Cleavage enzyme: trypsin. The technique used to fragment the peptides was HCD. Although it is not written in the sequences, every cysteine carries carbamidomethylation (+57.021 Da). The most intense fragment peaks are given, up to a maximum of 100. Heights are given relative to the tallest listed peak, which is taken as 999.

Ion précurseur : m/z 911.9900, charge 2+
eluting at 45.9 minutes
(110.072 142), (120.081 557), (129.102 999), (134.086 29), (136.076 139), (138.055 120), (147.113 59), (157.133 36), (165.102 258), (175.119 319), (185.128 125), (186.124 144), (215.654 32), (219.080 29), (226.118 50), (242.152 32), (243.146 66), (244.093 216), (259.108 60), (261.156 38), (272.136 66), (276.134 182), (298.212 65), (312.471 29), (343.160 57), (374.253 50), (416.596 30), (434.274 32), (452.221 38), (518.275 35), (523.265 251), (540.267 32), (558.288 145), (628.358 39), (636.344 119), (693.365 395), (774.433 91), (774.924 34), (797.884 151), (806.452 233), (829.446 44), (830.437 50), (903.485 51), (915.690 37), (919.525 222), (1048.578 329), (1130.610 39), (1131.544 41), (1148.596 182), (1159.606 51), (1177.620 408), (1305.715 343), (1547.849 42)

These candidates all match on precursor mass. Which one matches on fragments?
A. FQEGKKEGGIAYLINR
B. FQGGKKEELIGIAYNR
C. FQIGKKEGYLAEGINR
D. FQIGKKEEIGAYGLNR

B, which is FQGGKKEELIGIAYNR. Compare the matched b and y ions: 5 for A, 15 for B, 4 for C and 6 for D.

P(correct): 90%
Interpreted peaks:
175.119,y1 +R
452.221,y3 +YN
523.265,y4 +A
636.344,y5 +I
693.365,y6 +G
806.452,y7 +I
919.525,y8 +L
1048.578,y9 +E
1177.620,y10 +E
1305.715,y11 +K
1547.849,y14 +GGK
774.433,y14++
276.134,b2 +FQ
518.275,b5 +GGK
1130.610,b10
272.136,y2-NH3
1159.606,y10-H2O
829.446,y15-H2O++
259.108,b2-NH3
628.358,b6-H2O
903.485,precursor-NH3++
157.133,int(IA-CO)
185.128,int(IA)
186.124,int(GK)
242.152,int(GIA)
243.146,int(GGK)
120.081,imm. F
136.076,imm. Y